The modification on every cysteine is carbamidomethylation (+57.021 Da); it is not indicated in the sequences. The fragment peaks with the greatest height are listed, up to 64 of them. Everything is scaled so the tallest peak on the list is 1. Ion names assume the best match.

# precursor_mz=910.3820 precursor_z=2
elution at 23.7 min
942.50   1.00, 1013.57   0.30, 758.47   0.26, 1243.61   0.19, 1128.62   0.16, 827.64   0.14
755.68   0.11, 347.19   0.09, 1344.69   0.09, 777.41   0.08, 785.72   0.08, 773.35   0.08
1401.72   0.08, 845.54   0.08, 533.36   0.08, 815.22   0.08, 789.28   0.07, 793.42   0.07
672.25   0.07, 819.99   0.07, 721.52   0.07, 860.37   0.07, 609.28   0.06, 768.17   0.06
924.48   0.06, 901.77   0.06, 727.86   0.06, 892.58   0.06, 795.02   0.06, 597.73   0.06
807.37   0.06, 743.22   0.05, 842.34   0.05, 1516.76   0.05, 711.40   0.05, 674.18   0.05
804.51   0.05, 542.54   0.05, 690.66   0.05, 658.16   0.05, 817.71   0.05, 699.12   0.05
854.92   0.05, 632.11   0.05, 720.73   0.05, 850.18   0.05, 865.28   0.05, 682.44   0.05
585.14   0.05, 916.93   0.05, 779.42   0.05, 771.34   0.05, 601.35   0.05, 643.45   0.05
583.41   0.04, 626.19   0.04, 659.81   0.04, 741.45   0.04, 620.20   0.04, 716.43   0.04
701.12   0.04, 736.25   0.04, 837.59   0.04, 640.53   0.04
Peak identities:
347.19,y3 +GDR
533.36,y5 +SV
758.47,y7 +PQ
845.54,y8 +S
942.50,y9 +P
1013.57,y10 +A
1128.62,y11 +D
1243.61,y12 +D
1344.69,y13 +T
1401.72,y14 +G
1516.76,y15 +D
807.37,b8
643.45,y6-18
741.45,y7-17
924.48,y9-18
789.28,b8-18
860.37,b9-18
779.42,a8
ID: STDDGTDDAPSPQSVGDR
Confidence: high
Modified residues: none | Formula: C70H110N22O35 | Precursor mass error: -0.5 ppm | Intensity explained: 51% | Bonds covered: 11 of 17 | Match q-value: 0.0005

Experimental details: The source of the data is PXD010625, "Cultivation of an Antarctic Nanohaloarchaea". Recorded for this sample: run type: fraction series; organism: Candidatus Nanohaloarchaeum antarcticus with Halorubrum lacusprofundi (enrichment co-culture); material: cells (whole cell protein extract); extract: SDS-PAGE gel slice, in-gel trypsin digest; fraction: gel slice 175-315 kDa. Protease: trypsin. Acquisition instrument: Orbitrap Fusion Lumos. Expect fragment mass errors of up to 0.5 m/z.